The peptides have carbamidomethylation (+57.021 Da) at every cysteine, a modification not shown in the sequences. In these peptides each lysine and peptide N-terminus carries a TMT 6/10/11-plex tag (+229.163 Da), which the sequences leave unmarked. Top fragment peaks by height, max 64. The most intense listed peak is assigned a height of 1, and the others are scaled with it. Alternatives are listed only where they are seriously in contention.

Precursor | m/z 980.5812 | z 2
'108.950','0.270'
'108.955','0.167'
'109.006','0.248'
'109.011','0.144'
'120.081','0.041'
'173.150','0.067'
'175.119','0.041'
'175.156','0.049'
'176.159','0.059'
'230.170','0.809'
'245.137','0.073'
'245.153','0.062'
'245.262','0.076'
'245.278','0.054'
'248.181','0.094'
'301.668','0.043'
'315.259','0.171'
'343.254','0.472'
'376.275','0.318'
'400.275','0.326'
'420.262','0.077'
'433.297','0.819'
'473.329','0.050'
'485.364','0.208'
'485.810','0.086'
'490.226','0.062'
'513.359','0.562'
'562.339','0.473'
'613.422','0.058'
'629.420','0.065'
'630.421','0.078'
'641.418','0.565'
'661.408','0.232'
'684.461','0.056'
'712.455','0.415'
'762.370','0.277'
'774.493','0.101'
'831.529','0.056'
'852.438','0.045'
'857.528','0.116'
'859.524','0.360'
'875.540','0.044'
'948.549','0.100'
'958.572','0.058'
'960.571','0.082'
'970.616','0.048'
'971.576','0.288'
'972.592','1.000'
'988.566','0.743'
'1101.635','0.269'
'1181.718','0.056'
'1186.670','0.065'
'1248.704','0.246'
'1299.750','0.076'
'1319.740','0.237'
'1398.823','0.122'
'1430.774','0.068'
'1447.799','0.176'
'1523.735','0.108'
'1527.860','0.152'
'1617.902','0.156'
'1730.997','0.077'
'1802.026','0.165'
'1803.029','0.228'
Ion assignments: y1 376.28; y2 433.30; y3 562.34; y4 661.41; y5 774.49; y6 875.54; y7 972.59; y8 1101.64; y9 1248.70; y10 1319.74; y11 1447.80; y13 1617.90; b1 343.25; b2 400.28; b3 513.36; b4 641.42; b5 712.46; b6 859.52; b7 988.57; b9 1186.67; b10 1299.75; b11 1398.82; b12 1527.86; y6-H2O 857.53; y11-NH3 1430.77; a1 315.26; a3 485.36; a4 613.42; a5 684.46; a6 831.53; a7 960.57; p-H2O++ 971.58; imm F 120.08; cleaved tag 230.17
Call: LGIQAFEPTLVEGK (near certain)
PTMs: only the fixed ones
Elemental formula: C85[13C]8H152N18[15N]2O25
Explained intensity: 77%
Cleavages seen: 13 of 13
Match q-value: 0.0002
Taxon: Oceanidesulfovibrio marinus
Measured neutral mass: 1959.148 Da
Residues the ladder does not order: none

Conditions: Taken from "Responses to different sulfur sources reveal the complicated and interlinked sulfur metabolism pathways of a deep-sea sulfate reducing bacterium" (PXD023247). Species sampled: Oceanidesulfovibrio marinus. Enzyme used for proteolysis: trypsin. Acquired on Q Exactive Plus with HCD.